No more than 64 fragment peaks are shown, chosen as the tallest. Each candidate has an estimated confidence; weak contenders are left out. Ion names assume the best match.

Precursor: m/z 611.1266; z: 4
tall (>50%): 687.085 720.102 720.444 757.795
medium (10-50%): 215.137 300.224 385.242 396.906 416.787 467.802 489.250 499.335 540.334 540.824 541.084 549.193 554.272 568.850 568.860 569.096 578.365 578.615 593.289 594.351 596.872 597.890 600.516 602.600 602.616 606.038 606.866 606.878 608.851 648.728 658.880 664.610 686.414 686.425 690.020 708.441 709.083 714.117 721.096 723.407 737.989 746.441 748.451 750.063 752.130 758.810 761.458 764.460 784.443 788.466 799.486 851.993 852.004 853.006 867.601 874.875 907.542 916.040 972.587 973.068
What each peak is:
594.351 → y9++
851.993 → y13++
916.040 → y14++ +K
972.587 → y15++ +L
648.728 → y15+++
686.425 → y16+++ +I
720.102 → y17+++ +T
757.795 → y18+++ +L
596.872 → y19++++ +L
385.242 → b4
867.601 → b8
606.866 → precursor-NH3++++
Sequence: GLLTILKKMKQKERELRLLM
Certainty: probable, 90%
Modified residues: none
Formula: C109H201N31O27S2
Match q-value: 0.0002
Protein: ADP-ribosylation factor-like protein 2 (Arl2, Q9D0J4)
Protein's organism: Mus musculus
Residues the ladder does not order: M9-Q11, K12-M20

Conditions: This one is from Mus musculus. Experimental condition: material: cerebellum; extract: endogenous peptide extract. No protease digestion was performed before the peptides were measured. Instrument for these spectra: timsTOF HT.